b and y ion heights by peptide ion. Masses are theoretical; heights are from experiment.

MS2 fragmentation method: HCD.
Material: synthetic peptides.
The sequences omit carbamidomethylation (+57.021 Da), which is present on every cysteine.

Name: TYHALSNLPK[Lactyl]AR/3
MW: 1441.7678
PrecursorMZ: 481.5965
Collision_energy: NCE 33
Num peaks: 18
175.119 8 y1
246.156 5 y2
265.118 1 b2
272.166 21 y4^2+
328.708 1 y5^2+
394.190 1 b7^2+
402.177 12 b3
429.246 2 y7^2+
446.272 15 y3
473.214 14 b4
543.325 100 y4
586.298 9 b5
656.409 2 y5
673.330 5 b6
770.452 1 y6
787.373 11 b7
900.457 1 b8
997.510 1 b9

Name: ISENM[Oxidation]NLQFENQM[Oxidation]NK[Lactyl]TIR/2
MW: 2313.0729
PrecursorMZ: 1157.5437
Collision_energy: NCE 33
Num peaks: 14
175.119 100 y1
201.123 14 b2
288.203 35 y2
389.251 84 y3
589.367 28 y4
591.244 17 b5
703.410 54 y5
705.287 32 b6
850.445 43 y6
978.504 25 y7
1092.547 56 y8
1221.589 61 y9
1368.658 98 y10
1496.716 68 y11

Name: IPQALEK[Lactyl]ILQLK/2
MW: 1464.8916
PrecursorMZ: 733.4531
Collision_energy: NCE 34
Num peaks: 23
147.113 23 y1
211.144 18 b2
260.197 26 y2
339.203 12 b3
388.255 21 y3
410.240 39 b4
426.745 6 b7^2+
483.287 5 b8^2+
501.340 34 y4
523.324 5 b5
614.424 25 y5
628.385 6 y10^2+
652.366 6 b6
676.911 100 y11^2+
814.540 30 y6
852.483 34 b7
943.582 44 y7
965.567 18 b8
1056.666 50 y8
1078.651 4 b9
1127.703 100 y9
1255.762 40 y10
1352.815 10 y11

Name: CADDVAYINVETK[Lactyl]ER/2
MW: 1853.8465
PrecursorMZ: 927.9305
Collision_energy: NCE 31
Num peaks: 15
175.119 100 y1
304.162 5 y2
605.325 7 y4
612.317 1 y9^2+
734.368 41 y5
795.298 5 b7
833.436 11 y6
947.479 85 y7
1060.563 67 y8
1223.627 64 y9
1294.664 91 y10
1351.583 2 b12
1393.732 11 y11
1508.759 20 y12
1623.786 5 y13

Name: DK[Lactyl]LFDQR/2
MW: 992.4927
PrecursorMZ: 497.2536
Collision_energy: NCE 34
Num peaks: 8
175.119 14 y1
303.178 100 y2
316.150 42 b2
418.204 11 y3
429.234 9 b3
439.740 1 y6^2+
565.273 44 y4
678.357 80 y5

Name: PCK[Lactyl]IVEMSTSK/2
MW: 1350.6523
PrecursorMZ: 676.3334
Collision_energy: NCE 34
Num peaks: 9
147.113 59 y1
234.145 53 y2
335.193 33 y3
422.225 29 y4
553.265 54 y5
682.308 72 y6
781.376 100 y7
894.460 86 y8
1094.576 79 y9

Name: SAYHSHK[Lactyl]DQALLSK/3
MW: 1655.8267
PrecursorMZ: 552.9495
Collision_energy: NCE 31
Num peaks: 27
147.113 51 y1
159.076 15 b2
234.145 100 y2
342.148 5 b6^2+
347.229 16 y3
442.206 29 b7^2+
459.199 16 b4
487.779 4 y8^2+
499.720 18 b8^2+
531.350 7 y5
546.231 1 b5
563.749 32 b9^2+
599.268 57 b10^2+
599.825 16 y10^2+
659.409 6 y6
668.354 46 y11^2+
683.290 3 b6
712.352 14 b12^2+
749.886 26 y12^2+
755.868 1 b13^2+
774.436 27 y7
785.405 4 y13^2+
883.406 6 b7
974.552 10 y8
998.433 1 b8
1111.611 7 y9
1198.643 8 y10

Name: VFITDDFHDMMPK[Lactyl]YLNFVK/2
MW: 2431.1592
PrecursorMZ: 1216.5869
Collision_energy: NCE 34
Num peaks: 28
147.113 39 y1
246.181 32 y2
247.144 100 b2
360.228 17 b3
393.250 26 y3
461.276 7 b4
507.293 39 y4
620.377 26 y5
691.330 10 b6
725.312 6 b12^2+
783.440 21 y6
797.891 3 y12^2+
825.371 5 b13^2+
838.398 3 b7
975.457 8 b8
983.556 6 y7
1080.609 69 y8
1090.484 73 b9
1094.000 4 b17^2+
1211.649 20 y9
1221.525 65 b10
1342.690 10 y10
1352.565 80 b11
1449.618 7 b12
1457.717 20 y11
1594.776 12 y12
1649.734 18 b13
1812.797 7 b14